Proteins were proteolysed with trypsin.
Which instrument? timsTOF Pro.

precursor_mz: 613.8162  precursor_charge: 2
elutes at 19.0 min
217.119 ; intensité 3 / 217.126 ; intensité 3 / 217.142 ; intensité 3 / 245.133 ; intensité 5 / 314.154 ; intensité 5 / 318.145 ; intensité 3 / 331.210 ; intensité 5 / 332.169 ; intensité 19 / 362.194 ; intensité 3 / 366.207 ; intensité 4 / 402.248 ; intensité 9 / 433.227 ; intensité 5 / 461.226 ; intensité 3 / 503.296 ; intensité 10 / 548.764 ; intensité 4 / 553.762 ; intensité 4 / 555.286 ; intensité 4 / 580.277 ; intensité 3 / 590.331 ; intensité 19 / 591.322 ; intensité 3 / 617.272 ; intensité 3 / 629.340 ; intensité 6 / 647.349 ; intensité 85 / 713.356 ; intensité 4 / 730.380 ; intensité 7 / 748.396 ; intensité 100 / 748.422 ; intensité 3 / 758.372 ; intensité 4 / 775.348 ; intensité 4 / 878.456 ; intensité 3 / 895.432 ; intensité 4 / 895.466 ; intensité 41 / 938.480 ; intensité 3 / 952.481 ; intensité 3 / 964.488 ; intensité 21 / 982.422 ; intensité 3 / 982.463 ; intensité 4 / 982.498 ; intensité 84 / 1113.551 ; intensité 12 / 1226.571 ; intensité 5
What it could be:
1. LMSFTGSTAVGR, 0.99
Mods: none; Calculated monoisotopic mass: 1225.6125 Da; Error: +4.3 ppm; Share of listed intensity explained: 83%; Bonds covered: 8 of 11; Measured neutral mass: 1225.618 Da; Residues the ladder does not order: L1-M2, V10-R12
Ions assigned: 331.210 -> y3 | 402.248 -> y4 | 503.296 -> y5 | 590.331 -> y6 | 647.349 -> y7 | 748.396 -> y8 | 895.466 -> y9 | 982.498 -> y10 | 245.133 -> b2 | 332.169 -> b3 | 580.277 -> b5 | 629.340 -> y7-H2O | 730.380 -> y8-H2O | 964.488 -> y10-H2O | 548.764 -> y11-NH3^2+ | 314.154 -> b3-H2O | 461.226 -> b4-H2O